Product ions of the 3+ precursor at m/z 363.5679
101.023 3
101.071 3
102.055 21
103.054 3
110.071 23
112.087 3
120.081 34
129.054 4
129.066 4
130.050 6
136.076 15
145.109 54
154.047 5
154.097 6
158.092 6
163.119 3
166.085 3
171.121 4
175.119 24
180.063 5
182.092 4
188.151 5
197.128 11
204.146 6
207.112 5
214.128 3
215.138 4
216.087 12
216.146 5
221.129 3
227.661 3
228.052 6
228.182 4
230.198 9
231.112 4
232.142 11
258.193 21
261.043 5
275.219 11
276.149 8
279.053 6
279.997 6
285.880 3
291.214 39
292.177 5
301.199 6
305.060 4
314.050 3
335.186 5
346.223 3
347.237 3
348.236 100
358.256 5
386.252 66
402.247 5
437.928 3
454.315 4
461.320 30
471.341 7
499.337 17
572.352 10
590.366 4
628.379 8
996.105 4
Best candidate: [+144.1021]-LQIELGK[+144.1021] (confidence 50%) or [+144.1021]-LQIEIGK[+144.1021] (confidence 50%)
Fragment assignments, assuming the first: 291.21 = y1+, 348.24 = y2+, 461.32 = y3+, 590.37 = y4+, 258.19 = b1+, 386.25 = b2+, 499.34 = b3+, 628.38 = b4+, 572.35 = y4-H2O+, 230.20 = a1+, 358.26 = a2+, 471.34 = a3+, 101.07 = immonium Q, 102.06 = immonium E, 145.11 = tag ion

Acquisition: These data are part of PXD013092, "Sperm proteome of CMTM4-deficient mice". The sample derives from Mus musculus. Conditions of this sample: material: sperm; itraq mix: Cmtm4 knockout and wild type. Digestion enzyme: trypsin. Instrument for these spectra: Q Exactive.